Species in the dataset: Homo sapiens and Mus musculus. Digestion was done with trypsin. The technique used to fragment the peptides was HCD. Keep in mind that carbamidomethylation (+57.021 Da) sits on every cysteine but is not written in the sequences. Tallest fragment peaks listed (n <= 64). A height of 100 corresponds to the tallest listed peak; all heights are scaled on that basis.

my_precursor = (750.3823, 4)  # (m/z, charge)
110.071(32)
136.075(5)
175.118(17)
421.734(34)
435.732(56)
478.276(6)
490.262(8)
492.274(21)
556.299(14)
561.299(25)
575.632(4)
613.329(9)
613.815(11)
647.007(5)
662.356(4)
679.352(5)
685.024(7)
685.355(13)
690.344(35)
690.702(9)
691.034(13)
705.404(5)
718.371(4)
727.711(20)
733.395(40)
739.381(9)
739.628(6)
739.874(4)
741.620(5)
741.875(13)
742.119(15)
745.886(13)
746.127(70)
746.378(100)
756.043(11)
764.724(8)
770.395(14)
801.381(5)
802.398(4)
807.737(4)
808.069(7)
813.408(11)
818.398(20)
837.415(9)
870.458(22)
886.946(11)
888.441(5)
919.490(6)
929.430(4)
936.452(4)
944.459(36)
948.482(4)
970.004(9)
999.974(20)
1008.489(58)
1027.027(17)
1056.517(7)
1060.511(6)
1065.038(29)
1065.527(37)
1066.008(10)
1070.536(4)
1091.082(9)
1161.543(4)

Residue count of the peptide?
25 residues long.

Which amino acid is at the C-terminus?
The residue is arginine (R).

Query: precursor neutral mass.
Computed: 2997.500 Da. Method: (m/z − 1.00728) × 4.

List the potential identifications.
YRQLTAHLQDVNRELTNQQEASVER, probability 0.99

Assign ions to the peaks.
y1+ (175.118) | y4+ (490.262) | y5+ (561.299) | y6+ (690.344) | y7+ (818.398) | y9+ (1060.511) | y10+ (1161.543) | y14++ (837.415) | y15++ (886.946) | y16++ (944.459) | y17++ (1008.489) | y18++ (1065.038) | y19+++ (756.043) | b5+ (662.356) | b6+ (733.395) | b7+ (870.458) | b7++ (435.732) | b8++ (492.274) | b9++ (556.299) | b10++ (613.815) | b14+++ (575.632) | b15++ (919.490) | b15+++ (613.329) | b16++ (970.004) | b16+++ (647.007) | b17++ (1027.027) | b17+++ (685.024) | b18+++ (727.711) | b19+++ (770.395) | b20+++ (813.408) | y7-NH3+ (801.381) | y8-NH3+ (929.430) | y17-NH3++ (999.974) | y18-NH3++ (1056.517) | a6+ (705.404) | p-H2O++++ (745.886) | p-NH3++++ (746.127) | imm H (110.071) | imm Y (136.075) | b17+++ isotope (685.355) | p-NH3++++ isotope (746.378)